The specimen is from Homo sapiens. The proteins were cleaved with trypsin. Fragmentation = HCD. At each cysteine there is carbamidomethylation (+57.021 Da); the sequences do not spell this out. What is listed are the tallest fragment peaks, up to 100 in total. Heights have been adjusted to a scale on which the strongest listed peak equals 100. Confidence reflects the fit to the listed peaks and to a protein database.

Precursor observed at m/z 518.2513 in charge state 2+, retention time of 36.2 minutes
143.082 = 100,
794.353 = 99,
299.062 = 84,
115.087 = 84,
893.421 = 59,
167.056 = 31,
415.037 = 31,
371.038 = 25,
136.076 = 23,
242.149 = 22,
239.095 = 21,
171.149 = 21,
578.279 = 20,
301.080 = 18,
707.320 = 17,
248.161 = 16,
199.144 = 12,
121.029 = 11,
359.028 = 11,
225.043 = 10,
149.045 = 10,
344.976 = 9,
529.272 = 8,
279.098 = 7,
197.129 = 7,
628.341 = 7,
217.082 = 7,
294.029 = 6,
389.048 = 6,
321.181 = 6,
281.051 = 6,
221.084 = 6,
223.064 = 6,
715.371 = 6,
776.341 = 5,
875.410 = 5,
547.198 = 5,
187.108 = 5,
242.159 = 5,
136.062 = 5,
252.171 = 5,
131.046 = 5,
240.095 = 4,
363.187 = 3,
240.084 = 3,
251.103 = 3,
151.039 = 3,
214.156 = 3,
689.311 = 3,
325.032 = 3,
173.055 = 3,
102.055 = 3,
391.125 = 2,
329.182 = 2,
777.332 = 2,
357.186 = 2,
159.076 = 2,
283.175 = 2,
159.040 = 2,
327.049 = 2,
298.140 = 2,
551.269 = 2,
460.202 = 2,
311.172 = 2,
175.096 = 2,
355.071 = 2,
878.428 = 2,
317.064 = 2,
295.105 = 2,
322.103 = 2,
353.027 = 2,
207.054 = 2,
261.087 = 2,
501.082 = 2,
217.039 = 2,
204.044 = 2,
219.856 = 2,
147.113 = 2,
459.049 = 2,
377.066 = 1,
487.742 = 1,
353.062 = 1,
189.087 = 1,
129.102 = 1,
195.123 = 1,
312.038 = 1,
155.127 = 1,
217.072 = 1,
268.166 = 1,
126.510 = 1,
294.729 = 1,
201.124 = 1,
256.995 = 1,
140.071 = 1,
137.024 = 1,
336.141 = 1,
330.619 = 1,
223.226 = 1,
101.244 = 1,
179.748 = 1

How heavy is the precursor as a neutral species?
In daltons, 1034.488, from (m/z − 1.00728) × 2.

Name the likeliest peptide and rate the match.
[Carbamyl]-VVSETNDTK, 99%

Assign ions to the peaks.
147.113 y1, 248.161 y2, 363.187 y3, 578.279 y5, 707.320 y6, 794.353 y7, 893.421 y8, 143.082 b1, 242.149 b2, 329.182 b3, 129.102 y1-18, 460.202 y4-17, 689.311 y6-18, 776.341 y7-18, 777.332 y7-17, 875.410 y8-18, 311.172 b3-18, 115.087 a1, 214.156 a2, 187.108 internal VS, 189.087 internal SE-28, 217.082 internal SE, 102.055 E immonium

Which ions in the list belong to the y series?
y1, y2, y3, y5, y6, y7 and y8.

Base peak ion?
m/z 143.082 is b1: the first residue (V), charge 1+.

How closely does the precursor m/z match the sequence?
Since the calculated m/z is 518.2513, the error works out to 0.0 ppm.

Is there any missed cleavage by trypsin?
Missed cleavages: none.